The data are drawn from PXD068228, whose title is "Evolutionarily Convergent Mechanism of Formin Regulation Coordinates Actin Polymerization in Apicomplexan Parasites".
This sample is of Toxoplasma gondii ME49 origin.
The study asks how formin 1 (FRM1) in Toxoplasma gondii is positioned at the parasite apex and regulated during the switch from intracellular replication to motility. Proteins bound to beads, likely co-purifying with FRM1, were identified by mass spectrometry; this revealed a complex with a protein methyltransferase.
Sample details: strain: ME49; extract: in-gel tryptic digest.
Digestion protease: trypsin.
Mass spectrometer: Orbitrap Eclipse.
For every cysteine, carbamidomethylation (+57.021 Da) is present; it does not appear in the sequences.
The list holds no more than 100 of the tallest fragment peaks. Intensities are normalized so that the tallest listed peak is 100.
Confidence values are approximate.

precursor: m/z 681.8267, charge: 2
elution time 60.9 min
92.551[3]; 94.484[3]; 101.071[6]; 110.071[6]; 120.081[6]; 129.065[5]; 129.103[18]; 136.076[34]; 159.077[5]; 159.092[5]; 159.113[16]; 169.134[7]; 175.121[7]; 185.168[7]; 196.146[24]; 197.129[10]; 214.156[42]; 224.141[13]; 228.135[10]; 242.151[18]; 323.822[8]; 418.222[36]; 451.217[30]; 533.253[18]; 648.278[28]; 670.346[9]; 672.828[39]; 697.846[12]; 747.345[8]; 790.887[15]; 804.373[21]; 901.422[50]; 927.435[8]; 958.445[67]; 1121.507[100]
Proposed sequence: QIYGPGVDDWGR
Certainty: 99%
Molecular formula: C61H87N17O19; Precursor mass error: +1.8 ppm; Share of listed intensity explained: 76%; Backbone bonds with an ion: 9 of 11; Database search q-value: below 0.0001; Taxon: Toxoplasma gondii; Observed mass: 1361.639 Da
Annotated peaks: {"101.07": "a1", "136.08": "immonium Y", "159.09": "immonium W", "175.12": "y1", "214.16": "a2", "224.14": "b2-H2O", "242.15": "b2", "418.22": "y3", "451.22": "y8^2", "533.25": "y4", "648.28": "y5", "672.83": "parent-H2O^2", "747.35": "y6", "804.37": "y7", "901.42": "y8", "927.44": "b9-H2O", "958.45": "y9", "1121.51": "y10"}